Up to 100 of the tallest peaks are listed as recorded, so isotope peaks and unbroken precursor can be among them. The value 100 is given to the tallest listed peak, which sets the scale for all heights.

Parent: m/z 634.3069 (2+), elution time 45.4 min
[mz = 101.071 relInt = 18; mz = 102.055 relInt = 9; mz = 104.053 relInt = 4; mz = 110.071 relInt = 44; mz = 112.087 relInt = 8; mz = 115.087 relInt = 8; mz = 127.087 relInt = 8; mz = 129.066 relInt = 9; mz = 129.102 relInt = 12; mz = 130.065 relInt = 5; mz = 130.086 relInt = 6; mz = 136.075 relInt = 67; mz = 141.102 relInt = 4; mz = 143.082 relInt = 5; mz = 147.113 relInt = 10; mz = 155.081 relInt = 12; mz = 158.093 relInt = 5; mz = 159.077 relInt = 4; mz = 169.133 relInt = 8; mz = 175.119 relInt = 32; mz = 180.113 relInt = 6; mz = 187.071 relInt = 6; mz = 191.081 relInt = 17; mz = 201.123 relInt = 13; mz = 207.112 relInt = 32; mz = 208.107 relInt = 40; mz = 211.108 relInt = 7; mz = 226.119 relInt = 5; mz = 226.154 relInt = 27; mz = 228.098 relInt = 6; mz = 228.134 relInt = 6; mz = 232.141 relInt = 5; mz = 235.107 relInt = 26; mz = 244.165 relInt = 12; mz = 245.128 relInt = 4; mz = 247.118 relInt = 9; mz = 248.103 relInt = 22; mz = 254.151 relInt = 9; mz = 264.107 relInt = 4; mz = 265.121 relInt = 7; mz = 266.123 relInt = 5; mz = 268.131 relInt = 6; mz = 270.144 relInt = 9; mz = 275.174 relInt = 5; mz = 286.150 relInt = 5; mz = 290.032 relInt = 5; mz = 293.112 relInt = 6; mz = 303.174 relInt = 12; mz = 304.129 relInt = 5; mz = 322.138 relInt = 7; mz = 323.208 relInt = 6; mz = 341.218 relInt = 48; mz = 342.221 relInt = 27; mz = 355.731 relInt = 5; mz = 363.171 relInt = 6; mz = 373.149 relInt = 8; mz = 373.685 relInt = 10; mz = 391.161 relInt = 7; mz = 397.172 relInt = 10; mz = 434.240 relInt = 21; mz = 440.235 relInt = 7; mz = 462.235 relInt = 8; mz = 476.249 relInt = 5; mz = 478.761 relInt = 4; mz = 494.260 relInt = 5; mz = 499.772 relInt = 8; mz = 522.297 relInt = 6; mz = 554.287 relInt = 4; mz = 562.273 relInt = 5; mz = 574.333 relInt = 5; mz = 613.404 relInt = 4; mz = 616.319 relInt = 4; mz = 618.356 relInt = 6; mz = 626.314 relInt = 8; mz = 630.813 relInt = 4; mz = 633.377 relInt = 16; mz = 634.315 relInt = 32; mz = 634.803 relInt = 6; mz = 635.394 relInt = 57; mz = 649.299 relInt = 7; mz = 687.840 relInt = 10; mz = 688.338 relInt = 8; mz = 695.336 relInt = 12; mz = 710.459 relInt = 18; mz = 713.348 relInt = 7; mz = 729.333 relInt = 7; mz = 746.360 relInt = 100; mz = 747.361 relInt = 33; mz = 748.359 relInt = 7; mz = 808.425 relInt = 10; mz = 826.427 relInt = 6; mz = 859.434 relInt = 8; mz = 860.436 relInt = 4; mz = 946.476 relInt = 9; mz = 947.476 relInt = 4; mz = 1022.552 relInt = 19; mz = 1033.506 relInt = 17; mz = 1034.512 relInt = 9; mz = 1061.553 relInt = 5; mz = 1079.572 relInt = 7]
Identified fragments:
y1 +R: 175.119
y4 +NLC[+57.0215]: 562.273
y5 +S: 649.299
y6 +P: 746.360
y6++: 373.685
y7 +L: 859.434
y8 +S: 946.476
y9 +S: 1033.506
b2 +YA: 235.107
b3 +S: 322.138
y1-NH3: 158.093
y6-NH3: 729.333
b3-H2O: 304.129
b4-H2O: 391.161
a2: 207.112
imm. R-NH3: 112.087
imm. Y: 136.075
y6 13C: 747.361
y6 13C2: 748.359
y7 13C: 860.436
y8 13C: 947.476
y9 13C: 1034.512
Proposed peptides:
1) YASSLPSNLC[+57.0215]R: 99%
Modified residues: carbamidomethylation on C10
Precursor mass error: -2.7 ppm
Share of listed intensity explained: 32%
Cleavages seen: 7 of 10
Neutral mass: 1266.599 Da
Residues the ladder does not order: Y1-A2, N8-C10

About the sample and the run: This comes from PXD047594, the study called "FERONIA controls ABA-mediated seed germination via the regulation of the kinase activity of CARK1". The origin of the sample is Arabidopsis thaliana. IP pull-down proteins on beads denatured in GdmCl, filter-aided trypsin digestion (10 kDa), C18 stage-tip desalting; nanoLC C18 90 min gradient on Q Exactive HF-X, positive DDA top-20 HCD. Conditions of this sample: material: immunoprecipitated protein; extract: immunoprecipitation, tryptic digest. The proteins were cleaved with trypsin. The data were collected using HCD fragmentation.